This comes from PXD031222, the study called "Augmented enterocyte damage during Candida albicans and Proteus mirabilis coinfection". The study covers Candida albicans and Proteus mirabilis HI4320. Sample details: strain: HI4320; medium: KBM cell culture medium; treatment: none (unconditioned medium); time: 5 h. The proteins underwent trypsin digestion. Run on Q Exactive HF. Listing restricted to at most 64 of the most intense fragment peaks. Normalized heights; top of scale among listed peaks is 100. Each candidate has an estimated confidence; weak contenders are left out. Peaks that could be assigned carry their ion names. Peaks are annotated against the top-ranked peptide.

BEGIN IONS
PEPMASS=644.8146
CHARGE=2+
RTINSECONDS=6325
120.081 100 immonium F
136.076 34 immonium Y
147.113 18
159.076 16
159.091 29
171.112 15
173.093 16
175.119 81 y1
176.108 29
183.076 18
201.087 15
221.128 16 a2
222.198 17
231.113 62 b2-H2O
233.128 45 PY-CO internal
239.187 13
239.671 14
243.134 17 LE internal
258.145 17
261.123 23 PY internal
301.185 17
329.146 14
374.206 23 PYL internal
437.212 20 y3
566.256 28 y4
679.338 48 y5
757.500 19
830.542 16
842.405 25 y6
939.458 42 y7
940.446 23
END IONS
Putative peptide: FTTPYLEFDR
Probability: 0.99
PTMs: none
Elemental formula: C61H85N13O18
Error: +0.8 ppm
Explained intensity: 65%
Source protein: Pantothenate kinase (coaA, B4F1H9)
Location: 7-16
Taxon: Proteus mirabilis
Observed mass: 1287.615 Da
Order not fixed by the main ion series: F1-T3, F8-D9